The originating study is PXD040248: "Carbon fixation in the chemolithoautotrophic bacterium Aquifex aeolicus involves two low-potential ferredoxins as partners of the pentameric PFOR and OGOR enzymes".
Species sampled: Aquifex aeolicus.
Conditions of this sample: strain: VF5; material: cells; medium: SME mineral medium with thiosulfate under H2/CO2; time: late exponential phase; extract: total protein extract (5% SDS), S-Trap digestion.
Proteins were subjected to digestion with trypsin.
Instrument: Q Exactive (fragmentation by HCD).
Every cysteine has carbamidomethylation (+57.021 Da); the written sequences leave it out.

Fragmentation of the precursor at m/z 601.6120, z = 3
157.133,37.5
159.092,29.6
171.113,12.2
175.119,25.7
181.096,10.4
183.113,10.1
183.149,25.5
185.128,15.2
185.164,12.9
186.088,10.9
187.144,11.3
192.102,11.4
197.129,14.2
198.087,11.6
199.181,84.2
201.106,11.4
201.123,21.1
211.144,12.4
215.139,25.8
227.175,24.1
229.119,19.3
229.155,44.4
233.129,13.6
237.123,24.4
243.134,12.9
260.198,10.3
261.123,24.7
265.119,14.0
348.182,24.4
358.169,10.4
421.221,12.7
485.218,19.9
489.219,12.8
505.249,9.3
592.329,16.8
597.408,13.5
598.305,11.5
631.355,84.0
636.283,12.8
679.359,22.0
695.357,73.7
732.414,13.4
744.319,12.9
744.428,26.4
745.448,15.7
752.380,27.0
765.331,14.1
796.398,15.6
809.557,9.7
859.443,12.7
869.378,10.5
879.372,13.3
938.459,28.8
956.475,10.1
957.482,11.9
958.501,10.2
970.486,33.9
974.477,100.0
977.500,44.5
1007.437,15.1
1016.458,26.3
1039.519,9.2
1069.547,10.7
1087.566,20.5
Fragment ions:
| m/z | ion |
|---|---|
| 175.12 | y1+ |
| 485.22 | y3+ |
| 598.31 | y4+ |
| 695.36 | y5+ |
| 348.18 | y5++ |
| 796.40 | y6+ |
| 489.22 | b4+ |
| 636.28 | b5+ |
| 765.33 | b6+ |
| 879.37 | b8+ |
| 1007.44 | b9+ |
| 421.22 | y3-CH4SO+ |
| 631.36 | y5-CH4SO+ |
| 201.11 | a2+ |
Peptide candidates:
  MPPYFEGGQTPLYM[Oxidation]R (prob. 0.99)
PTMs: oxidation on M14 | Molecular formula: C82H119N19O23S2 | Monoisotopic mass: 1801.8168 Da | Precursor mass error: -1.4 ppm | Bond coverage: 9 of 14 | Protein match: Large ribosomal subunit protein uL15 (rplO, O67561) | Protein's organism: Aquifex aeolicus | Neutral mass: 1801.814 Da | Residues the ladder does not order: M1-Y4, Y13-M14